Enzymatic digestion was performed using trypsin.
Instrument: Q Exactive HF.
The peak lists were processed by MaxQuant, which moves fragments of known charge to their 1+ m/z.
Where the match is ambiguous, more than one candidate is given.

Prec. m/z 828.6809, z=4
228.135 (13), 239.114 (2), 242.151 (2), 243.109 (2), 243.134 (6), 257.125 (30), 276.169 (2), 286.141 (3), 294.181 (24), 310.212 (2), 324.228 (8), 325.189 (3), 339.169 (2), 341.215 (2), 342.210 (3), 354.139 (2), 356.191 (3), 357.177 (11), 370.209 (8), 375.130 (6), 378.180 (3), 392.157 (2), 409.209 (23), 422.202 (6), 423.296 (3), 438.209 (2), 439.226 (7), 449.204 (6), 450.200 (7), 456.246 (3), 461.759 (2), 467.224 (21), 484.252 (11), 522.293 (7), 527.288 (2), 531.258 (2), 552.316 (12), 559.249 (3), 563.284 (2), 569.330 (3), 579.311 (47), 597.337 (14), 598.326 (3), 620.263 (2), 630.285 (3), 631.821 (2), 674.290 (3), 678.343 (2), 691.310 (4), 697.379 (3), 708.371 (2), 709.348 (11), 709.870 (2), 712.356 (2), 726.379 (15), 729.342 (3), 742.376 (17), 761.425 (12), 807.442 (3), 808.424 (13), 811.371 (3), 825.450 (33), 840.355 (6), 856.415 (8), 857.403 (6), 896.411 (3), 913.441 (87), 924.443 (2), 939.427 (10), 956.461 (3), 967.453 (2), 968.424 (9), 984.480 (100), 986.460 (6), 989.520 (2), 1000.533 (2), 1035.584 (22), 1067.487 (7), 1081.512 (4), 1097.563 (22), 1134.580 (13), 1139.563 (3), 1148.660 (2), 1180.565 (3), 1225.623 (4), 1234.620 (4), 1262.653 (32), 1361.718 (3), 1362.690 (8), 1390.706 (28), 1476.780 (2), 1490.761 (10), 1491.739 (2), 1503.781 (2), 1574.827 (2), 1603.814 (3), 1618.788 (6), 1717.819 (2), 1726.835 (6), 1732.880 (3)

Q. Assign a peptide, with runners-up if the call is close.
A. AGQLNIEVPLIVSNHPEFQQLAGNYGIDFK
Posterior probability: 99%
Other candidates: none close

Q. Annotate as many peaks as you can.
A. y2 (294.18), y3 (409.21), y4 (522.29), y5 (579.31), y6 (742.38), y7 (856.42), y8 (913.44), y9 (984.48), y10 (1097.56), y11 (1225.62), y15 (1726.84), b3 (257.13), b4 (370.21), b5 (484.25), b6 (597.34), b7 (726.38), b8 (825.45), b10 (1035.58), b11 (1148.66), y2-H2O (276.17), y8-NH3 (896.41), y9-NH3 (967.45), b3-H2O (239.11), b5-NH3 (467.22), b7-H2O (708.37), b7-NH3 (709.35), b8-H2O (807.44), b8-NH3 (808.42), internal LN (228.14), internal QL (242.15), internal AGN (243.11), internal IE (243.13), internal GID (286.14), internal VPL (310.21), internal PLI (324.23), internal NIE-H2O (339.17), internal QLN (356.19), internal NIE (357.18), internal GNYG (392.16), internal VPLI (423.30), internal VSNH (438.21), internal YGID (449.20), internal NIEV (456.25), internal PEFQQ (630.29)

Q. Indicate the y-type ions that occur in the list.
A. y2, y3, y4, y5, y6, y7, y8, y9, y10, y11 and y15.